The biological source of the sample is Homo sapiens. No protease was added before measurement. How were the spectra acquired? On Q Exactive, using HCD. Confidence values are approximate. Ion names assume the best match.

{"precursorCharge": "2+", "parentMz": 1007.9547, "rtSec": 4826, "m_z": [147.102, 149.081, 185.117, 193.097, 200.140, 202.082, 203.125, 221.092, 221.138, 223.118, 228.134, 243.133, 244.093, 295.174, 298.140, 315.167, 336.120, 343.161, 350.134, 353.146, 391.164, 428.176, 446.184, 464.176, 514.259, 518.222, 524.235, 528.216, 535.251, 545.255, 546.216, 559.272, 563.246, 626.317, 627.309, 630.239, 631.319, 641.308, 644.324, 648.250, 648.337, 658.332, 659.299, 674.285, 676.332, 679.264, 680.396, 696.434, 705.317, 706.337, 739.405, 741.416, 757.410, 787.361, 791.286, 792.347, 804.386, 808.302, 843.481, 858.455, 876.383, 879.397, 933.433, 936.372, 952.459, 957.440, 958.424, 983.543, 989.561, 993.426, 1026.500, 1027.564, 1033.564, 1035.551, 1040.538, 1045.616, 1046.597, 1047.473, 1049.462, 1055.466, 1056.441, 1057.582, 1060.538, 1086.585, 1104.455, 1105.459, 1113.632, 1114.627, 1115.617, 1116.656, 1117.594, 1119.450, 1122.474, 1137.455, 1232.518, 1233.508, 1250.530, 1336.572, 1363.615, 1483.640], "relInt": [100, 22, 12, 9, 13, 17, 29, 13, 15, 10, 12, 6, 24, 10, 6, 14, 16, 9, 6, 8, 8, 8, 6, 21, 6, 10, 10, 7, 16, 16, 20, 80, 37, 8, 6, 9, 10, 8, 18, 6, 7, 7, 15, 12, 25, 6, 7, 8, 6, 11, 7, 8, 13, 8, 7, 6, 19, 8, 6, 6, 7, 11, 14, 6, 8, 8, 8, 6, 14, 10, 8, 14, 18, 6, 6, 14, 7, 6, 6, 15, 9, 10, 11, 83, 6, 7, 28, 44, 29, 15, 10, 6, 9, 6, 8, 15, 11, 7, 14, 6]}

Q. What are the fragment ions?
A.
ion	m/z
b2 +GY	221.092
b3 +D	336.120
b4 +Q	464.176
b5 +V	563.246
b6 +L	676.332
b7 +Q	804.386
b8 +E	933.433
b9 +N	1047.473
b12 +SSD	1336.572
b13 +F	1483.640
y5-H2O	514.259
b5-NH3	546.216
b6-NH3	659.299
b7-NH3	787.361
a2	193.097
a5	535.251
a6	648.337

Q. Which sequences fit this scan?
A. GYDQVLQENSSDFQSNIA 99%

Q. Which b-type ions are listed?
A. b2, b3, b4, b5, b6, b7, b8, b9, b12 and b13.

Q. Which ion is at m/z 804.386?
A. That peak, m/z 804.386, is b7: the first 7 residues (GYDQVLQ), charge 1+.